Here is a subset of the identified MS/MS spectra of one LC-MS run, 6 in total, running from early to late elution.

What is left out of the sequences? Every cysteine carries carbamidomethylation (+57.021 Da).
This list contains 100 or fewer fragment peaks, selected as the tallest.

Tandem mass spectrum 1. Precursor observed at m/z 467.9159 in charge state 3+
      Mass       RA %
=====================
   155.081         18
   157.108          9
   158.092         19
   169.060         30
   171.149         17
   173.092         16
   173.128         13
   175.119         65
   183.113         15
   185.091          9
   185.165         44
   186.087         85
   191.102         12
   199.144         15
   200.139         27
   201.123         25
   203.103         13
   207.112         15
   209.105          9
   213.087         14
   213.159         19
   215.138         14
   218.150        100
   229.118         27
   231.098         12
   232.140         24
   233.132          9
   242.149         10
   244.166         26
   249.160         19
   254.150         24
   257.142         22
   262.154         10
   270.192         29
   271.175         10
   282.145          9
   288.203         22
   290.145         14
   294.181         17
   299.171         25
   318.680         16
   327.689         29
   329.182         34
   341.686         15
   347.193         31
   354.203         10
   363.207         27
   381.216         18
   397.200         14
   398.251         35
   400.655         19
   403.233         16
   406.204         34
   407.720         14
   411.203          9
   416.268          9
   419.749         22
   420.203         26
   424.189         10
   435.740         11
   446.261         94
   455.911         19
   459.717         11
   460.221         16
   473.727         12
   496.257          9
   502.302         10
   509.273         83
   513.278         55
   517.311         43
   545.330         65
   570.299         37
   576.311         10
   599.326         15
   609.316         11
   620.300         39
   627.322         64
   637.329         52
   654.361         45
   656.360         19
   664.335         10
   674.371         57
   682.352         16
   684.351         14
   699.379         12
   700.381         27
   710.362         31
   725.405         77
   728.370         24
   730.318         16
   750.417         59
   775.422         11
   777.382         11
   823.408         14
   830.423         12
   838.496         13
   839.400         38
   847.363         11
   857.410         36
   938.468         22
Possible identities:
1. RIQDGGTEVVEAK (99%)
Mods: none; Error: -0.1 ppm
Peaks accounted for:
| m/z | ion |
|---|---|
| 200.14 | y(2)-H2O+ |
| 201.12 | y(2)-NH3+ |
| 218.15 | y(2)+ |
| 257.14 | b(4)++ |
| 270.19 | b(2)+ |
| 329.18 | y(3)-H2O+ |
| 347.19 | y(3)+ |
| 398.25 | b(3)+ |
| 407.72 | y(8)-H2O++ |
| 420.20 | b(8)-H2O++ |
| 446.26 | y(4)+ |
| 513.28 | b(4)+ |
| 545.33 | y(5)+ |
| 570.30 | b(5)+ |
| 599.33 | a(6)+ |
| 609.32 | b(6)-H2O+ |
| 627.32 | b(6)+ |
| 656.36 | y(6)-H2O+ |
| 674.37 | y(6)+ |
| 710.36 | b(7)-H2O+ |
| 728.37 | b(7)+ |
| 775.42 | y(7)+ |
| 839.40 | b(8)-H2O+ |
| 857.41 | b(8)+ |
| 938.47 | b(9)-H2O+ |

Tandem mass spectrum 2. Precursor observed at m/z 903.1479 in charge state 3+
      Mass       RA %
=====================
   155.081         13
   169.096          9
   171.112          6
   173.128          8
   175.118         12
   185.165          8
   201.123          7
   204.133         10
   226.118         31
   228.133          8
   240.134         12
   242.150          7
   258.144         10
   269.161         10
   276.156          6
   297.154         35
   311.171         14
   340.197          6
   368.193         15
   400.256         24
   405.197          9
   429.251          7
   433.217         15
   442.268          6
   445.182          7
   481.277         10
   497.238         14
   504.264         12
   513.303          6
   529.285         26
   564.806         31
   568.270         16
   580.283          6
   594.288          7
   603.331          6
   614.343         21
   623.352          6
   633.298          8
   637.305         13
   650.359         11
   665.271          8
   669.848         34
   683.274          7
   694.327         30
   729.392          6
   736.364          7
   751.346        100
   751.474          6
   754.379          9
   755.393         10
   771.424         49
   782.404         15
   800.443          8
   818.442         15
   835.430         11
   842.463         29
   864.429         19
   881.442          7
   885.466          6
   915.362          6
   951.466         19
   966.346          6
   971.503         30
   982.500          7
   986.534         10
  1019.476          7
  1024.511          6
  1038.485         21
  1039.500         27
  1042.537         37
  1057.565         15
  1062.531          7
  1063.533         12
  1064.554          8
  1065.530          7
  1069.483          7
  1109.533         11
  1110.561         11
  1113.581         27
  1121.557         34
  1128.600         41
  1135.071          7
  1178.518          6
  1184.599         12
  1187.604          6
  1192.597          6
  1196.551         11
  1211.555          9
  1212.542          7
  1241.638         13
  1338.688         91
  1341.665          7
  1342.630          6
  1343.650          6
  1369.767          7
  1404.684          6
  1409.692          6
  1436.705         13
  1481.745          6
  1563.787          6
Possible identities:
1. LGVTAASFAPAAVAAAPGAAAEAPAVVEEK (98%)
Mods: none; Error: -0.4 ppm
Peaks accounted for:
| m/z | ion |
|---|---|
| 171.11 | b(2)+ |
| 226.12 | APG internal |
| 240.13 | APA internal |
| 242.15 | AAV internal |
| 258.14 | y(2)-H2O+ |
| 276.16 | y(2)+ |
| 297.15 | AAPG internal |
| 311.17 | APAA internal |
| 368.19 | PGAAA internal |
| 405.20 | y(3)+ |
| 442.27 | b(5)+ |
| 481.28 | PAAVAA internal |
| 497.24 | PGAAAE internal |
| 504.26 | y(4)+ |
| 513.30 | b(6)+ |
| 603.33 | y(5)+ |
| 669.85 | y(14)++ |
| 729.39 | b(8)-H2O+ |
| 771.42 | y(7)+ |
| 818.44 | b(9)+ |
| 842.46 | y(8)+ |
| 971.50 | y(9)+ |
| 986.53 | b(11)+ |
| 1042.54 | y(10)+ |
| 1057.57 | b(12)+ |
| 1113.58 | y(11)+ |
| 1184.60 | y(12)+ |
| 1241.64 | y(13)+ |
| 1338.69 | y(14)+ |

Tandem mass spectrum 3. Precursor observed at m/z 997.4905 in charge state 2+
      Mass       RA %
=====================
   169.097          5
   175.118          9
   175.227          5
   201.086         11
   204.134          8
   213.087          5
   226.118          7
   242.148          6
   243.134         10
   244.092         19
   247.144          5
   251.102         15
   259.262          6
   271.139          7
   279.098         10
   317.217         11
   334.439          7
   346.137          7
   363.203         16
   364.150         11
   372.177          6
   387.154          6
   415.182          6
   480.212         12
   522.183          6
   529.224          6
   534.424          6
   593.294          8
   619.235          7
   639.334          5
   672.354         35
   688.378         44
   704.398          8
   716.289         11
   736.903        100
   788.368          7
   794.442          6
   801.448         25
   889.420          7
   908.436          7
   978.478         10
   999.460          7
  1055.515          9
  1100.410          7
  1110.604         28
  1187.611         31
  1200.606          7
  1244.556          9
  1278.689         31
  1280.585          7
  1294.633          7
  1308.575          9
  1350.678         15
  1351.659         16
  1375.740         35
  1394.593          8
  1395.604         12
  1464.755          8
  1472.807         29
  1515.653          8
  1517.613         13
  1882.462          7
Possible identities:
1. DYQDPPPAPLIDPEELGK (90%)
Mods: none; Error: -0.8 ppm
Peaks accounted for:
| m/z | ion |
|---|---|
| 169.10 | PA internal |
| 204.13 | y(2)+ |
| 213.09 | DP internal |
| 243.13 | EL internal |
| 244.09 | QD internal |
| 251.10 | a(2)+ |
| 279.10 | b(2)+ |
| 317.22 | y(3)+ |
| 363.20 | PPPA internal |
| 372.18 | EEL internal |
| 522.18 | b(4)+ |
| 619.24 | b(5)+ |
| 672.35 | y(6)+ |
| 688.38 | y(13)++ |
| 716.29 | b(6)+ |
| 736.90 | y(14)++ |
| 1110.60 | y(10)+ |
| 1278.69 | y(12)+ |
| 1375.74 | y(13)+ |
| 1472.81 | y(14)+ |

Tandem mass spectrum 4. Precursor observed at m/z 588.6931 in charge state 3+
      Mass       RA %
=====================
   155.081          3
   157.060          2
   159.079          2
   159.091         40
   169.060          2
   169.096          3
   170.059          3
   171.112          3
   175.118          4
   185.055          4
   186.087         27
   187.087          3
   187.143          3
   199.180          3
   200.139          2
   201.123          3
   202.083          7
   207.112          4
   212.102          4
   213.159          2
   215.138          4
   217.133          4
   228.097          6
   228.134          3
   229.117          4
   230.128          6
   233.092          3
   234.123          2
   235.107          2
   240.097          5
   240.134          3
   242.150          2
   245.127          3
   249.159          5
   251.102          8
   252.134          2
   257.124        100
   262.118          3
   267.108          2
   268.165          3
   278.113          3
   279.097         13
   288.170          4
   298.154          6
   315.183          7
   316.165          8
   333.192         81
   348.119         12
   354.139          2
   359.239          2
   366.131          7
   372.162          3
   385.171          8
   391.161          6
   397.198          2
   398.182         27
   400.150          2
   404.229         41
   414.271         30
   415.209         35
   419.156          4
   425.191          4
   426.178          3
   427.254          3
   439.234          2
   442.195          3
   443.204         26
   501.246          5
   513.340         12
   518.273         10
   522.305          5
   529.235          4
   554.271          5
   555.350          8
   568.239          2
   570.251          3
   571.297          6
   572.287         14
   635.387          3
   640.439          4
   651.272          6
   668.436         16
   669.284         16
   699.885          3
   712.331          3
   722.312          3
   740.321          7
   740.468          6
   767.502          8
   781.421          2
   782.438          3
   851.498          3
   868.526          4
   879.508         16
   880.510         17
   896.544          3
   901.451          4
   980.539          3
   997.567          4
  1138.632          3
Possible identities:
1. KIVDVLVEQNIVPGIK (90%)
Mods: none; Error: +1.0 ppm
Peaks accounted for:
| m/z | ion |
|---|---|
| 414.27 | y(4)+ |
| 513.34 | y(5)+ |
| 555.35 | b(5)+ |
| 640.44 | a(6)+ |
| 668.44 | b(6)+ |
| 740.47 | y(7)+ |
| 767.50 | b(7)+ |
| 851.50 | y(8)-NH3+ |
| 868.53 | y(8)+ |
| 896.54 | b(8)+ |
| 980.54 | y(9)-NH3+ |
| 997.57 | y(9)+ |

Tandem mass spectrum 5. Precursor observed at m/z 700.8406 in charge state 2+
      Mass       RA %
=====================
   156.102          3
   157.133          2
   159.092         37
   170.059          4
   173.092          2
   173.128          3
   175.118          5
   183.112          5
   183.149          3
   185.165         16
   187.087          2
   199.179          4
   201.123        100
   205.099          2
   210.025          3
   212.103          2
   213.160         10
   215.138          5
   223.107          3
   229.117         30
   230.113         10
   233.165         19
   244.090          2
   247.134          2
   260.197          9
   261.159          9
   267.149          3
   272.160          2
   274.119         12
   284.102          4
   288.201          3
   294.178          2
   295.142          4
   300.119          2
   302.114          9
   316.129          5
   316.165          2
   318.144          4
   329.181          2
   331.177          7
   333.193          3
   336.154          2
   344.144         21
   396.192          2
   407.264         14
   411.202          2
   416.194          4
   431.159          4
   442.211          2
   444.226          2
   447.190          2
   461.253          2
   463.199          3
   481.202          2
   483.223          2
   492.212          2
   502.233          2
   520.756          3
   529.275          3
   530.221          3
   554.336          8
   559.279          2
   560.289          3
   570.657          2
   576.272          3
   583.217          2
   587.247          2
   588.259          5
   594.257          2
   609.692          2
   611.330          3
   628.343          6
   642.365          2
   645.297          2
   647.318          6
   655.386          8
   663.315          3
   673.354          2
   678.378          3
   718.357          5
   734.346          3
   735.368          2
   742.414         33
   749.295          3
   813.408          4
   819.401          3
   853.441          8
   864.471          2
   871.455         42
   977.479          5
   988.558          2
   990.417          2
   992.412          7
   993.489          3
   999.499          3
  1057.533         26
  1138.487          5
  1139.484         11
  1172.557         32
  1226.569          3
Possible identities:
1. DLDWESTFFLK (99%)
Mods: none; Error: +0.5 ppm
Peaks accounted for:
| m/z | ion |
|---|---|
| 159.09 | W immonium |
| 201.12 | a(2)+ |
| 229.12 | b(2)+ |
| 233.17 | FL-CO internal |
| 260.20 | y(2)+ |
| 261.16 | FL internal |
| 267.15 | FF-CO internal |
| 274.12 | DW-CO internal |
| 295.14 | FF internal |
| 302.11 | DW internal |
| 316.13 | WE internal |
| 318.14 | STF-H2O internal |
| 336.15 | STF internal |
| 344.14 | b(3)+ |
| 396.19 | TFF internal |
| 407.26 | y(3)+ |
| 431.16 | DWE internal |
| 483.22 | STFF internal |
| 502.23 | a(4)+ |
| 520.76 | y(8)-NH3++ |
| 529.28 | y(8)++ |
| 530.22 | b(4)+ |
| 554.34 | y(4)+ |
| 655.39 | y(5)+ |
| 742.41 | y(6)+ |
| 853.44 | y(7)-H2O+ |
| 871.46 | y(7)+ |
| 1057.53 | y(8)+ |
| 1172.56 | y(9)+ |

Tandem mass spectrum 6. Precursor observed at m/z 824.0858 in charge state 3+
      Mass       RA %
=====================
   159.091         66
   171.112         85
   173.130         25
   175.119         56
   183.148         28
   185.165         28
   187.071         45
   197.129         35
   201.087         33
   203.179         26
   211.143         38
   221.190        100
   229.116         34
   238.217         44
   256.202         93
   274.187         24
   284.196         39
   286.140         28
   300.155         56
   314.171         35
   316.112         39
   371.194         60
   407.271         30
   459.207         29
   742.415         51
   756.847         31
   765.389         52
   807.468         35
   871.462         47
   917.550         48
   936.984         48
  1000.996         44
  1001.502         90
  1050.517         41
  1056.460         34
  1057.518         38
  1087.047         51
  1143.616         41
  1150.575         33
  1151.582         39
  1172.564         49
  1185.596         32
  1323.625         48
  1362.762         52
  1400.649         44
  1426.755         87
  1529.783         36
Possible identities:
1. GLEAVETEIKDLDWESTFFLK (99%)
Mods: none; Error: +1.6 ppm
Peaks accounted for:
| m/z | ion |
|---|---|
| 159.09 | W immonium |
| 171.11 | b(2)+ |
| 300.16 | b(3)+ |
| 314.17 | LEA internal |
| 371.19 | b(4)+ |
| 407.27 | y(3)+ |
| 459.21 | VETE internal |
| 742.42 | y(6)+ |
| 871.46 | y(7)+ |
| 1001.00 | y(16)++ |
| 1001.50 | y(16)++ iso1 |
| 1050.52 | y(17)++ |
| 1057.52 | y(8)+ |
| 1150.58 | y(19)++ |
| 1172.56 | y(9)+ |
| 1185.60 | b(11)+ |
| 1400.65 | y(11)+ |

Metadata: Organism: Nicotiana benthamiana. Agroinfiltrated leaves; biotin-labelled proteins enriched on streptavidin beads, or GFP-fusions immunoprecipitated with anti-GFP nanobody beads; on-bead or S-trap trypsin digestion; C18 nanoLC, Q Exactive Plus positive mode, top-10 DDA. The peptides come from proteins digested with trypsin. MS2 fragmentation method: HCD.